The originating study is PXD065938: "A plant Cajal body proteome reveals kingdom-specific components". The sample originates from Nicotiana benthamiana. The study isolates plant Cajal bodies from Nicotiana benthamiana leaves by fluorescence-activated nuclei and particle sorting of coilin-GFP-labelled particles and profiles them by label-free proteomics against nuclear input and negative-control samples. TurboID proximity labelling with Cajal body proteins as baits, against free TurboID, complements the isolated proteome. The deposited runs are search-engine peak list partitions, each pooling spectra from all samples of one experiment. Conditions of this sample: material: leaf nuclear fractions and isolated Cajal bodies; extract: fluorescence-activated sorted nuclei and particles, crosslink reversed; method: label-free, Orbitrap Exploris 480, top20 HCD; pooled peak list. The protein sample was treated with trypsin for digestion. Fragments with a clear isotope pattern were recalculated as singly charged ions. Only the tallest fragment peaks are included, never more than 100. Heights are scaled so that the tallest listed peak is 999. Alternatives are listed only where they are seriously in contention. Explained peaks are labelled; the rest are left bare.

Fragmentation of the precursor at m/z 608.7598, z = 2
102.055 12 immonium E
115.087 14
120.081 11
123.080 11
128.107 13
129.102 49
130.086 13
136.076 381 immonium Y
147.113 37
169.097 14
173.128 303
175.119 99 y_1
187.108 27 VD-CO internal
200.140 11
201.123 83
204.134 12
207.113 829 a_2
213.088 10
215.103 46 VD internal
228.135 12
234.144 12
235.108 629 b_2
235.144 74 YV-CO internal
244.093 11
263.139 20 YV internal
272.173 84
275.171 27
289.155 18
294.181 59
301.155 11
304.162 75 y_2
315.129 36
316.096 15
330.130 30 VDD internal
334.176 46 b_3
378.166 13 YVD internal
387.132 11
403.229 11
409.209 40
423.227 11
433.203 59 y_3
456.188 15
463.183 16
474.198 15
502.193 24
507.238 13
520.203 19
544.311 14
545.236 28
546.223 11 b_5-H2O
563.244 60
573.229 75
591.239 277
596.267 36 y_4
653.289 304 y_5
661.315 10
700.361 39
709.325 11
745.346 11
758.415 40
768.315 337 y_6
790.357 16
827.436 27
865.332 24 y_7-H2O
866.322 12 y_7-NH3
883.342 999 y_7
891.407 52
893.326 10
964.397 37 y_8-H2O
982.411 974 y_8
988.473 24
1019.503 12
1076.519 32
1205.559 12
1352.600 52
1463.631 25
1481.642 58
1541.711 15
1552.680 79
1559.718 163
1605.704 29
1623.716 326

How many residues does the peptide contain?
Length: 10 residues.

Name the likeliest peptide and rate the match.
AYVDDGYEER (confidence 0.99)

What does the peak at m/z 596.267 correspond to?
The peak at m/z 596.267 belongs to y_4, i.e. the last 4 residues (YEER), charge 1+.

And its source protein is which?
Heterogeneous nuclear ribonucleoprotein R-like isoform X1 (LOC104213308, A0A1U7VGV6, Nicotiana sylvestris), residues 630 to 639; the same sequence is also encoded elsewhere (other genes: 2).